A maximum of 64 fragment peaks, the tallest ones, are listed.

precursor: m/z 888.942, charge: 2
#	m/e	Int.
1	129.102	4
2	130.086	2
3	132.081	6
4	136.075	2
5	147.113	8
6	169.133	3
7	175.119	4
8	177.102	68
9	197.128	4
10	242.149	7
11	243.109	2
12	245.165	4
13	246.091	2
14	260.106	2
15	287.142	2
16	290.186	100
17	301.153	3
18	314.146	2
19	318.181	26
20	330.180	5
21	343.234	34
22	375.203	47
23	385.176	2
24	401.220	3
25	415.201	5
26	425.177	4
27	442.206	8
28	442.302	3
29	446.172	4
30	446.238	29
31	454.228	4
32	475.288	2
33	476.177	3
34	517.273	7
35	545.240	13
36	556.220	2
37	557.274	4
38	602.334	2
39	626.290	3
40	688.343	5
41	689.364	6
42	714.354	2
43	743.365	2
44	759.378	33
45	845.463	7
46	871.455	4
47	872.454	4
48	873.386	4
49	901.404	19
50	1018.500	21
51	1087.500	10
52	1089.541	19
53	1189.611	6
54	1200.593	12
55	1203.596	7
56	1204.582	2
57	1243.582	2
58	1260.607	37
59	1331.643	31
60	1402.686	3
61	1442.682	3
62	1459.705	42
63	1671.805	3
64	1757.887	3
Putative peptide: (cam)-FLGAAGNAMPTSC(cam)VPVK (prob. 55%)
Neutral mass: 1775.869 Da
Peak annotations: 147.11 (y1), 343.23 (y3), 442.30 (y4), 602.33 (y5), 689.36 (y6), 1018.50 (y9), 1089.54 (y10), 1203.60 (y11), 1260.61 (y12), 1331.64 (y13), 1402.69 (y14), 1459.71 (y15), 318.18 (b2), 375.20 (b3), 446.24 (b4), 517.27 (b5), 688.34 (b7), 759.38 (b8), 129.10 (y1-H2O), 130.09 (y1-NH3), 1243.58 (y12-NH3), 1442.68 (y15-NH3), 873.39 (b9-NH3), 177.10 (a1), 290.19 (a2), 169.13 (internal VP-CO), 197.13 (internal VP), 242.15 (internal LGA), 243.11 (internal AGN), 260.11 (internal C(cam)V), 314.15 (internal AAGN), 446.17 (internal PTSC(cam)), 545.24 (internal PTSC(cam)V)

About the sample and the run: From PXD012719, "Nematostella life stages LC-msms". This sample is of Nematostella vectensis origin. For digestion, trypsin was used. MS used: Q Exactive. The software merged each recognised isotope cluster into one peak at charge 1.